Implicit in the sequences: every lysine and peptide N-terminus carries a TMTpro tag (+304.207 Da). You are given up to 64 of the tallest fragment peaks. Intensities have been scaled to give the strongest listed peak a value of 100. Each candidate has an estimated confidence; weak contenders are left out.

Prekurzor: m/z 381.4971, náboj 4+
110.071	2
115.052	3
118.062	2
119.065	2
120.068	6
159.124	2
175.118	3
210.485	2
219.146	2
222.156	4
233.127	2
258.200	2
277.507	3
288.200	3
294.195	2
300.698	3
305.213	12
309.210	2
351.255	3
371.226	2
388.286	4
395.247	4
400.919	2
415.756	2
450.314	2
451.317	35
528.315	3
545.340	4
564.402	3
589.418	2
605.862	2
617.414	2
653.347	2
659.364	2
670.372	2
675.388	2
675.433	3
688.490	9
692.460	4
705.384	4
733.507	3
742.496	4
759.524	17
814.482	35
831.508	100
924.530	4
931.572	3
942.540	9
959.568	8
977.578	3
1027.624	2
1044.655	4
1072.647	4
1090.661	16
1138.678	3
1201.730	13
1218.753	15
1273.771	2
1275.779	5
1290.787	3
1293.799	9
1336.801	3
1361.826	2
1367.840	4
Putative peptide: RRVDQLK - probable, 90%
Calculated mass: 1521.9600 Da; Backbone bonds with an ion: 4 of 6; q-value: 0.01; Protein's organism: Homo sapiens; Residues the ladder does not order: R1-R2, V3-D4
Peak identities: y1 = 451.317 | y2 = 564.402 | y3 = 692.460 | b2 = 617.414 | b2++ = 309.210 | b4 = 831.508 | b5 = 959.568 | b6 = 1072.647 | y3-NH3 = 675.433 | b2-NH3++ = 300.698 | b4-NH3 = 814.482 | b5-NH3 = 942.540 | b6-NH3++ = 528.315 | a2 = 589.418 | a3 = 688.490 | a5 = 931.572 | a6 = 1044.655 | whole tag = 305.213

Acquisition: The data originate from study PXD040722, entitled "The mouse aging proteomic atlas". Taxon: Mus musculus. Sample conditions: strain: C57BL/6J; genotype: wild type; mixed in run: ages 6, 15, 24 and 30 months. Protease used: trypsin. MS used: Orbitrap Fusion Lumos.